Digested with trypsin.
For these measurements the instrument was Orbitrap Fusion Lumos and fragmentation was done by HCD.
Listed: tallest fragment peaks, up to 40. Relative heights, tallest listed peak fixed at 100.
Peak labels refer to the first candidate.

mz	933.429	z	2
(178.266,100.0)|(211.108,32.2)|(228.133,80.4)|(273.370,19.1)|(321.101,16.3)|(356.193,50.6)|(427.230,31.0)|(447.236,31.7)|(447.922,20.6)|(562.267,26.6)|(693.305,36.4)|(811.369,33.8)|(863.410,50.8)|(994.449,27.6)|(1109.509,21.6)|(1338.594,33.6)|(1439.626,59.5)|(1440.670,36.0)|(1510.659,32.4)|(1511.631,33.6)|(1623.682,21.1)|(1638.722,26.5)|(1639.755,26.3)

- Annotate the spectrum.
  447.236 -> y(3) +NWK | 562.267 -> y(4) +D | 693.305 -> y(5) +M | 863.410 -> y(7) +GL | 994.449 -> y(8) +M | 1338.594 -> y(11) +TEN | 1439.626 -> y(12) +T | 1510.659 -> y(13) +A | 1638.722 -> y(14) +Q | 228.133 -> b(2) +VQ | 356.193 -> b(3) +Q | 427.230 -> b(4) +A | 211.108 -> b(2)-NH3

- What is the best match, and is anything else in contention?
  VQQATTENMGLMDNWK (confident, 99%)